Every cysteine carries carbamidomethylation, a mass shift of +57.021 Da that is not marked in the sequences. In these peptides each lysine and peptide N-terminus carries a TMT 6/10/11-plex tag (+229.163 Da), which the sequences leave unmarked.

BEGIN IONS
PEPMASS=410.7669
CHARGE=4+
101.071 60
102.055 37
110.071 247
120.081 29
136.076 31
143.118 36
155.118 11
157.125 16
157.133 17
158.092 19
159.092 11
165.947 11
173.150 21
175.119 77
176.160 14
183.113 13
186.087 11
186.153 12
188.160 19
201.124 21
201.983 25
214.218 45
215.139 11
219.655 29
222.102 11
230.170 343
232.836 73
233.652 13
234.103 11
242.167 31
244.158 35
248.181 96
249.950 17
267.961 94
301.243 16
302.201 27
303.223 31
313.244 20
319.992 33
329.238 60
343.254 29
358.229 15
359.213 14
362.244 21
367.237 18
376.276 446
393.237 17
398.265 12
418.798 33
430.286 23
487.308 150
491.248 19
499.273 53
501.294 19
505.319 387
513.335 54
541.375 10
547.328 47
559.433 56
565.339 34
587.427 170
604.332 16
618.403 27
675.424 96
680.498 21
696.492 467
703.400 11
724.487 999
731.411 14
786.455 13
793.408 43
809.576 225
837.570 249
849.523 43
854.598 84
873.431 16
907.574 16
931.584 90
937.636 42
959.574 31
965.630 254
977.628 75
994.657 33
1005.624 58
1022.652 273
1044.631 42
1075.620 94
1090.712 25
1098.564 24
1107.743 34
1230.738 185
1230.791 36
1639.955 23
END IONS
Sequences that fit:
1. KHIQGLEK | near certain, 99%
Modifications: only the fixed ones; Chemical formula: C66[13C]12H133N16[15N]3O18; Theoretical neutral mass: 1639.0390 Da; Mass error: -0.3 ppm; Bond coverage: 7 of 7; Protein match: Eukaryotic translation initiation factor 2D (EIF2D, P41214); Protein's organism: Homo sapiens; Precursor neutral mass: 1639.038 Da
Peak identities: [(101.071, "Q immonium"), (102.055, "E immonium"), (110.071, "H immonium"), (158.092, "int. QG-28"), (186.087, "int. QG"), (230.170, "intact tag"), (242.167, "b2^3+"), (244.158, "y2-18^2+"), (376.276, "y1"), (393.237, "y5-18^2+"), (487.308, "y2-18"), (505.319, "y2"), (559.433, "a1"), (587.427, "b1"), (618.403, "y3"), (675.424, "y4"), (696.492, "a2"), (724.487, "b2"), (786.455, "y5-17"), (809.576, "a3"), (837.570, "b3"), (937.636, "a4"), (965.630, "b4"), (994.657, "a5"), (1005.624, "b5-17"), (1022.652, "b5")]

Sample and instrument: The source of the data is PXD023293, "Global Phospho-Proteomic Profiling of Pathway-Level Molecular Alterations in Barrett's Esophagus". Sampled organism(s): Homo sapiens. Sample conditions: material: esophageal biopsy; multiplexed: Barrett's esophagus, paired adjacent normal and non-Barrett's control biopsies. Protein cleavage by trypsin. Instrument: Q Exactive HF-X. These are deconvoluted peaks, so an ion of higher charge, the precursor included, can appear at its 1+ m/z.